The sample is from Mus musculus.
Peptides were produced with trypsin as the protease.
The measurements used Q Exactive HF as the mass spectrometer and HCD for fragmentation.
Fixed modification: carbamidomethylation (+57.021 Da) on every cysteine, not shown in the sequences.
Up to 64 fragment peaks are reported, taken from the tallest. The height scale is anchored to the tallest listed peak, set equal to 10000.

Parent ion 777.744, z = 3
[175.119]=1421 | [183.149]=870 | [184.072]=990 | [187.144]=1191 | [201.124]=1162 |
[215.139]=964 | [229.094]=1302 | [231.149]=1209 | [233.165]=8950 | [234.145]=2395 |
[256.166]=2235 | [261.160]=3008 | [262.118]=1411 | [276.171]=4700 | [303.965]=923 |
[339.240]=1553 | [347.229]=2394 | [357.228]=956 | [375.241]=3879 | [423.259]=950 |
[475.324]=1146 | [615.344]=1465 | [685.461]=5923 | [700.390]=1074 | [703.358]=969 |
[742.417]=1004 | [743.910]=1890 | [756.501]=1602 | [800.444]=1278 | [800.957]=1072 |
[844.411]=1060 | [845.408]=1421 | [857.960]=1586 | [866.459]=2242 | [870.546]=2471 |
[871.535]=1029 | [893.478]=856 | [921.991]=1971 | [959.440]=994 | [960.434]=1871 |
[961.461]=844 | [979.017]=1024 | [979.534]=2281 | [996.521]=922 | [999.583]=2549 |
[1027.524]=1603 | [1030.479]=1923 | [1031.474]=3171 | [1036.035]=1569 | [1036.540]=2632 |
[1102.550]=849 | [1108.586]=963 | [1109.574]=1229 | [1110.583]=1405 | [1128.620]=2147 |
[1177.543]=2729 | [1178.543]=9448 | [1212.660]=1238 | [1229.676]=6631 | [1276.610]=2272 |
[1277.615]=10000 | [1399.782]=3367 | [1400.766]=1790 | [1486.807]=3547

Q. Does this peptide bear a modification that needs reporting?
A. No modifications to list.

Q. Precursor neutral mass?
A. It is 2330.210 Da, since (m/z − 1.00728) × 3 gives that value.

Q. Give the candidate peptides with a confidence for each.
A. IFNNGADLSGITEENAPLKLSK
Posterior probability: 99%

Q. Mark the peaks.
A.
mz,ion
234.145,y2
347.229,y3
475.324,y4
685.461,y6
756.501,y7
870.546,y8
999.583,y9
1128.620,y10
1229.676,y11
615.344,y11++
1399.782,y13
700.390,y13++
1486.807,y14
743.910,y14++
800.444,y15++
857.960,y16++
893.478,y17++
921.991,y18++
979.017,y19++
1036.035,y20++
1109.574,y21++
261.160,b2
845.408,b8
1102.550,b11
1212.660,y11-NH3
1027.524,y20-NH3++
233.165,a2
187.144,internal-IT-CO
201.124,internal-LS
215.139,internal-IT
229.094,internal-NN
262.118,internal-FN
339.240,internal-PLK
1036.540,y20++ isotope
Looks chimeric with: FKVFADYEEYIK, 2+, precursor 776.39. Ions: b2 276.171, b3 375.241, y3 423.259, y6 844.411, y7 959.440, y8 1030.479, y9 1177.543, y10 1276.610